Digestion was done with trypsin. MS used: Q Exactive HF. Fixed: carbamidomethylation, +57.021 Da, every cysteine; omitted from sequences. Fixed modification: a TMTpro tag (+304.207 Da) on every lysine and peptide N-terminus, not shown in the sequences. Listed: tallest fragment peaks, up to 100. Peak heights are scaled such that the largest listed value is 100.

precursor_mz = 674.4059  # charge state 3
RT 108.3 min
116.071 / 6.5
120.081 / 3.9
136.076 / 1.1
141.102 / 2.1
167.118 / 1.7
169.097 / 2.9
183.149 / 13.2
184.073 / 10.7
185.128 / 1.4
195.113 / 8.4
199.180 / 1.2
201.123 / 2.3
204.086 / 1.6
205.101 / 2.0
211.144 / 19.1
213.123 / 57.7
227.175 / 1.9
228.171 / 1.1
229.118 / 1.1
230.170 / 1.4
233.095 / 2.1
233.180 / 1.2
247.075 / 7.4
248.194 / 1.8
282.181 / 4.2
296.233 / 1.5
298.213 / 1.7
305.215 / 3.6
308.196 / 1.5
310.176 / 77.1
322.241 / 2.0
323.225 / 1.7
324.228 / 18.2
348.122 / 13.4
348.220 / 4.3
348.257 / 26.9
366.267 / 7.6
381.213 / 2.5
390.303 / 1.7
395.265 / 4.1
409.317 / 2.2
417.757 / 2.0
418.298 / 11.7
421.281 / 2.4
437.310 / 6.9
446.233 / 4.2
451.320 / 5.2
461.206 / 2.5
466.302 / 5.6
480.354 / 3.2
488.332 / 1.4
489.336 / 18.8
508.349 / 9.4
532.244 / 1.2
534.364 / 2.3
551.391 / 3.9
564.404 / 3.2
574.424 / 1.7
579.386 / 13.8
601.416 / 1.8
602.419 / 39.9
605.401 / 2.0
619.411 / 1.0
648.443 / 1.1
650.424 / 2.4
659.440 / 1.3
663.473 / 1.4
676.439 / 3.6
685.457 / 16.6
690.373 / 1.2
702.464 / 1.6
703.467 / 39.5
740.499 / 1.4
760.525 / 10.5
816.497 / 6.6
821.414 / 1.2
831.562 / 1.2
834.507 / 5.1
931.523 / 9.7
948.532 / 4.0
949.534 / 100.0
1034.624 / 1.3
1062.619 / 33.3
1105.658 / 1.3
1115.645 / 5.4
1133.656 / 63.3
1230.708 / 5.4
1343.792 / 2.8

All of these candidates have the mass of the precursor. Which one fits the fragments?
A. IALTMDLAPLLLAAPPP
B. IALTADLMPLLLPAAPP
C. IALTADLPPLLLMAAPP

Answer: A (IALTMDLAPLLLAAPPP). Per candidate, the matched b and y ions number 14 for A, 9 for B and 6 for C.

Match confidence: 99%
Labelled peaks:
  116.071 y1
  141.102 int. AP-CO
  169.097 int. AP
  183.149 int. PL-CO
  185.128 int. AL
  195.113 y2-H2O
  199.180 int. LL-CO
  201.123 int. DL-CO
  205.101 int. TM-CO
  211.144 int. PL
  213.123 y2
  227.175 int. LL
  229.118 int. DL
  233.095 int. TM
  247.075 int. MD
  282.181 int. LAP
  298.213 int. LLA
  305.215 whole tag
  310.176 y3
  324.228 int. PLL
  348.122 int. TMD
  381.213 y4
  390.303 a1
  395.265 int. LAPL
  418.298 b1
  437.310 int. PLLL
  461.206 int. LTMD
  489.336 b2
  508.349 int. PLLLA
  574.424 a3
  579.386 int. PLLLAA
  602.419 b3
  685.457 b4-H2O
  703.467 b4
  816.497 b5-H2O
  834.507 b5
  931.523 b6-H2O
  949.534 b6
  1034.624 a7
  1062.619 b7
  1105.658 a8
  1115.645 b8-H2O
  1133.656 b8
  1230.708 b9
  1343.792 b10